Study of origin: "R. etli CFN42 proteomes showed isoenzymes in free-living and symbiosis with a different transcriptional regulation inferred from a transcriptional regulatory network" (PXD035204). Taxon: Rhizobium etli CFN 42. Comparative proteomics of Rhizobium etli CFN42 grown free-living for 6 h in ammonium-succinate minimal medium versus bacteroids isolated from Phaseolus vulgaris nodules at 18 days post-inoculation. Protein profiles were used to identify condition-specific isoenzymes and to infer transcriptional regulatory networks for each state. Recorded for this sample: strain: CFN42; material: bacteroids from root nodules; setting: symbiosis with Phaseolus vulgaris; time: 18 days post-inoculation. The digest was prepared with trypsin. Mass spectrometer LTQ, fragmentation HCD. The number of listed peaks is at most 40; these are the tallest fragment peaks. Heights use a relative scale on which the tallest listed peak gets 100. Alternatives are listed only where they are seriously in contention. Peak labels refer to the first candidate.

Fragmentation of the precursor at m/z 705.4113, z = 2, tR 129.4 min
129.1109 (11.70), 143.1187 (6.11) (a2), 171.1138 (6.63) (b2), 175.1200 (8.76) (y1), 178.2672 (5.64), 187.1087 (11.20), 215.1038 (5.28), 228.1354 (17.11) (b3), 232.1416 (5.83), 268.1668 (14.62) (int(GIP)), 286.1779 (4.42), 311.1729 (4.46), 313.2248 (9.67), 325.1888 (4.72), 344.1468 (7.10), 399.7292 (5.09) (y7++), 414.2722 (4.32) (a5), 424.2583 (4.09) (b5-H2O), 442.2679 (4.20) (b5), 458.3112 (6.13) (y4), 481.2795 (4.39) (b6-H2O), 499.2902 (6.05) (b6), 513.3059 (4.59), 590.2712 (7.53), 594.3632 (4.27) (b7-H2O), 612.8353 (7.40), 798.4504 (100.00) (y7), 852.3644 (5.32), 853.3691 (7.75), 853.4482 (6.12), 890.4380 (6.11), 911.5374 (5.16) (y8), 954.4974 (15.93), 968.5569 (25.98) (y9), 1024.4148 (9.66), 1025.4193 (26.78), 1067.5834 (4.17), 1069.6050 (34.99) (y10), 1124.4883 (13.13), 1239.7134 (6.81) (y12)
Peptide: VAGLTGIPQDIVAR (0.99)
Calculated mass: 1408.8038 Da; Precursor mass error: +3.0 ppm; Explained intensity: 59%; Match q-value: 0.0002; Protein: Carboxypeptidase-related protein (RHE_CH00338, Q2KDC6); Protein positions: 297-310; Protein's organism: Rhizobium etli